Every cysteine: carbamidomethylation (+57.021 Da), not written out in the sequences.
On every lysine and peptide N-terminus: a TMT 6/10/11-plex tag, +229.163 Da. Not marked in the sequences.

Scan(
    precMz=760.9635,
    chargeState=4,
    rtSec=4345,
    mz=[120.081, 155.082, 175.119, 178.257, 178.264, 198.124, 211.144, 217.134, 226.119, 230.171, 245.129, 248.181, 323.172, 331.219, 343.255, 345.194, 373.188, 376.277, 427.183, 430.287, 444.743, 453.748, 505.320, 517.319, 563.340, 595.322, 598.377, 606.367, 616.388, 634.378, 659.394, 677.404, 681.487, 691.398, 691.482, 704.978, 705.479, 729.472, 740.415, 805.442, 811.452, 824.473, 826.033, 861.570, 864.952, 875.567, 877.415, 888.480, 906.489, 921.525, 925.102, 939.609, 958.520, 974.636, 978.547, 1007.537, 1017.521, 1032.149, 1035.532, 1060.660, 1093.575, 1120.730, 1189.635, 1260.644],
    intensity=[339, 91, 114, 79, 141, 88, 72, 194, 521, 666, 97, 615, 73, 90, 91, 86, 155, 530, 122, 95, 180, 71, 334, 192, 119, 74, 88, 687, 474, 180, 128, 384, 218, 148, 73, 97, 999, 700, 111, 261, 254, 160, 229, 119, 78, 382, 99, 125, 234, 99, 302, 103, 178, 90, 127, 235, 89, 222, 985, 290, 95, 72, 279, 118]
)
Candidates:
#1 TVSVLPILKPGSVVVDGPFATEK: very strong
Chemical formula: C133[13C]12H241N28[15N]3O38
Calculated mass: 3039.8192 Da
Precursor error: +1.9 ppm
Matched intensity: 59%
Bonds covered: 18 of 22
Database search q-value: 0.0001
Observed mass: 3039.825 Da
Matched peaks: 705.479: b_9 2+, 729.472: b_5, 606.367: y_3, 230.171: cleaved tag, 376.277: y_1, 616.388: b_4, 677.404: y_4, 875.567: b_13 2+, 120.081: imm. F, 505.320: y_2, 925.102: b_14 2+, 1060.660: b_17 2+, 826.033: b_12 2+, 1032.149: b_16 2+, 681.487: internal PILK, 217.134: internal PF-CO, 517.319: b_3, 824.473: y_5, 373.188: internal GPFA, 659.394: y_4-H2O, 978.547: y_7, 939.609: b_7, 921.525: y_6, 245.129: internal PF, 430.287: b_2, 1093.575: y_8, 155.082: internal PG, 974.636: b_15 2+, 331.219: b_1, 598.377: b_4-H2O, 211.144: internal LP

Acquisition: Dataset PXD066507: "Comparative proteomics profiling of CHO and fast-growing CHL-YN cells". Species: Cricetulus griseus. Sample details: tmt channels: CHO-K1-IgG cells, CHL-YN-IgG cells, lung tissue (triplicates); fraction: 24. Digested with trypsin. Instrument: Orbitrap Fusion Lumos, HCD.